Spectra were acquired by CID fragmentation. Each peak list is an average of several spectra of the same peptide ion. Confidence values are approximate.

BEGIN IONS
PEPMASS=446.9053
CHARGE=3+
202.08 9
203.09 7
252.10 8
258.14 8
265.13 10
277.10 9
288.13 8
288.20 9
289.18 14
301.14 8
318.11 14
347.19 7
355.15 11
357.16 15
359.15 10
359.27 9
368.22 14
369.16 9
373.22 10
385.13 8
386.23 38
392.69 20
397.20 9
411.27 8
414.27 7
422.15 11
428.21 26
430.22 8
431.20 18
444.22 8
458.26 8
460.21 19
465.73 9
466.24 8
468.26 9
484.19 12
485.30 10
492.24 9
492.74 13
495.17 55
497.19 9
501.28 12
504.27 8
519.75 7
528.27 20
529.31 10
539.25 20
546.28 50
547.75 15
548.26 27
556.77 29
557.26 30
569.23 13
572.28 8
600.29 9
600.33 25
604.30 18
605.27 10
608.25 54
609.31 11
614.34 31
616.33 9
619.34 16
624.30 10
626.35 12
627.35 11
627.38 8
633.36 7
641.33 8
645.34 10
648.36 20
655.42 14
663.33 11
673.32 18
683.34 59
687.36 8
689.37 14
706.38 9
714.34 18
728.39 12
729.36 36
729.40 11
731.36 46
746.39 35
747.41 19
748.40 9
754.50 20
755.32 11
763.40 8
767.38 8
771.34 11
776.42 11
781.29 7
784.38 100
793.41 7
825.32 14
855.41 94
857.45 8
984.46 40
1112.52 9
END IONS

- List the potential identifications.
    ILGAEATHEELR (99%)

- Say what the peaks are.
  {"784.38": "y6", "855.41": "y7", "683.34": "y5", "546.28": "y4", "984.46": "y8", "557.26": "y10^2+i", "556.77": "y10^2", "548.26": "y10-NH3^2", "428.21": "y7^2", "392.69": "y6^2", "528.27": "y4-H2O", "604.30": "y11-H2O^2", "547.75": "y10-H2O^2", "492.74": "y8^2", "265.13": "y4-NH3^2", "397.20": "b8^2", "497.19": "THEE internal", "288.20": "y2", "1112.52": "y10", "767.38": "y6-NH3", "793.41": "b8", "519.75": "y9-NH3^2"}